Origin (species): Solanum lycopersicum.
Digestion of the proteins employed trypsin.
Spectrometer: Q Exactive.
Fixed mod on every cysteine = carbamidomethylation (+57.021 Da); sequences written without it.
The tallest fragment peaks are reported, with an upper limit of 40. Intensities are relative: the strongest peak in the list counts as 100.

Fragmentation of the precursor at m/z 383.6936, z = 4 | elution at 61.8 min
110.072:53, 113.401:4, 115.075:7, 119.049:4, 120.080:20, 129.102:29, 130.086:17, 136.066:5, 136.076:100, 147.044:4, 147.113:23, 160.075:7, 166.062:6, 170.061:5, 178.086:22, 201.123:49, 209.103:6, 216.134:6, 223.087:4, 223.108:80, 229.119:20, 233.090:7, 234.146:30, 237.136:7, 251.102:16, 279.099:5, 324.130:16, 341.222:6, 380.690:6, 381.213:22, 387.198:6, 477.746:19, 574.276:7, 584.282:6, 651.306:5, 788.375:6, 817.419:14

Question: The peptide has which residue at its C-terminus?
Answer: It is lysine (K).

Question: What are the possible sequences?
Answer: SYDLVHADHLFSK (0.99)

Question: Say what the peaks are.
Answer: 147.113 [y1] | 234.146 [y2] | 381.213 [y3] | 817.419 [y7] | 477.746 [y8(2+)] | 251.102 [b2] | 129.102 [y1-18] | 130.086 [y1-17] | 216.134 [y2-18] | 233.090 [b2-18] | 223.108 [a2] | 201.123 [int DL-28] | 209.103 [int HA] | 229.119 [int DL] | 237.136 [int VH] | 279.099 [int YD] | 324.130 [int HAD] | 110.072 [imm. H] | 120.080 [imm. F] | 136.076 [imm. Y]

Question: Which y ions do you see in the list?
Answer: y1, y2, y3, y7 and y8.

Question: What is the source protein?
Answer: Methyltransferase PMT26 (LOC101264521, A0A3Q7GLR8), residues 722 to 734.